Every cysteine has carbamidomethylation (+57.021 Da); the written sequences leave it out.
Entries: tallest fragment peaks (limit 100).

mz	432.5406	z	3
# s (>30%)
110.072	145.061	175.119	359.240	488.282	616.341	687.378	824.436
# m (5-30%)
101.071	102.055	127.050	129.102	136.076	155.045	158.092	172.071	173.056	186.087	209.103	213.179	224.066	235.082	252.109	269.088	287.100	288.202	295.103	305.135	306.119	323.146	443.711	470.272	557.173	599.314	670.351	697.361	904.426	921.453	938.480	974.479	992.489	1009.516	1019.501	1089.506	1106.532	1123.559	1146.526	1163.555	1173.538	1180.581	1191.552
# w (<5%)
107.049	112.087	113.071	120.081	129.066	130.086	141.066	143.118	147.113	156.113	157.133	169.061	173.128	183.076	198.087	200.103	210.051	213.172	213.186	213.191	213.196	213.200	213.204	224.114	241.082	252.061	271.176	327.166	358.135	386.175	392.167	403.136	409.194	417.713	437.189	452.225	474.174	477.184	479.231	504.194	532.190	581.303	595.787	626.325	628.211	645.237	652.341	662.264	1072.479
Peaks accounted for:
- 687.38: y6
- 824.44: y7
- 616.34: y5
- 110.07: Imm-H
- 488.28: y4
- 359.24: y3
- 175.12: y1
- 145.06: a2
- 173.06: b2
- 288.20: y2
- 938.48: y8
- 1106.53: y10-17
- 992.49: y9-17
- 599.31: y5-17
- 1163.56: y11-17
- 1123.56: y10
- 1009.52: y9
- 158.09: y1-17
- 269.09: b3-18
- 921.45: y8-17
- 287.10: b3
- 155.05: b2-18
- 252.11: NH internal
- 172.07: GN internal
- 102.06: Imm-E
- 470.27: y4-18
- 323.15: ANH internal
- 209.10: HA internal
- 186.09: NA internal
- 101.07: Imm-Q
- 1180.58: y11
- 670.35: y6-17
- 271.18: y2-17
- 112.09: Imm-R-17
- 200.10: AQ internal
- 662.26: b7-18
- 358.14: b4
- 224.11: NH-28 internal
- 437.19: NANH internal
Sequence: DGNANHAQEALR 99%
Formula: C51H82N20O20
Calculated monoisotopic mass: 1294.6014 Da
Precursor error: -1.1 ppm
Explained intensity: 70%
Backbone bonds with an ion: 11 of 11
Neutral mass: 1294.600 Da

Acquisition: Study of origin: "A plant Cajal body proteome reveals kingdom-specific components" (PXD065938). The sample material stems from Nicotiana benthamiana. Experimental condition: material: leaf; extract: streptavidin-enriched biotinylated proteins; treatment: biotin labelling; method: Q Exactive HF, top7; pooled peak list. Proteolysis was carried out with trypsin. Processing: isotope clusters collapsed and converted to charge 1; other peaks left as measured.